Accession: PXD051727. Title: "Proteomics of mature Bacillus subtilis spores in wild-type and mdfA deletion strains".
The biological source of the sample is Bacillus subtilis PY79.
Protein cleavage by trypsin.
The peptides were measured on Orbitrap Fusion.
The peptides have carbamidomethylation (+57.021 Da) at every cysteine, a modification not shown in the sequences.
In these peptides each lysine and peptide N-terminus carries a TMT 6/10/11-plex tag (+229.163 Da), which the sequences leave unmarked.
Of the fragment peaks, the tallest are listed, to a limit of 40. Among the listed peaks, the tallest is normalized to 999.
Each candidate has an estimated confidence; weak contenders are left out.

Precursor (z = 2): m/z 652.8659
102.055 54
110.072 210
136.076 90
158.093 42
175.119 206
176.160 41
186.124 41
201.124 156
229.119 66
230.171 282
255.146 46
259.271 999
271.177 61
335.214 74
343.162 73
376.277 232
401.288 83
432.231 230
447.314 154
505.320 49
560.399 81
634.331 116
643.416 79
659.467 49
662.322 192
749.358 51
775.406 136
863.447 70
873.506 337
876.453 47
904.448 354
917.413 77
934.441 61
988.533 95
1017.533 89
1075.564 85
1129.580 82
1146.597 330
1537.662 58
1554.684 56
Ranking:
- SN[Deamidated]TELELLR (confidence 99%)
PTMs: deamidation on N2
Calculated mass: 1303.7186 Da
Precursor mass error: -1.1 ppm
Matched intensity: 43%
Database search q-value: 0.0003
From protein: Protein AroA(G) (aroA, P39912)
Position in protein: 2-10
Measured neutral mass: 1303.717 Da
Residues the ladder does not order: T3-E4
Explained peaks:
- 102.055: immonium E
- 158.093: y1-NH3+
- 175.119: y1+
- 230.171: intact tag
- 271.177: y2-NH3+
- 401.288: y3+
- 432.231: b2+
- 634.331: a4+
- 643.416: y5+
- 662.322: b4+
- 775.406: b5+
- 873.506: y7+
- 876.453: a6+
- 904.448: b6+
- 988.533: y8+
- 1017.533: b7+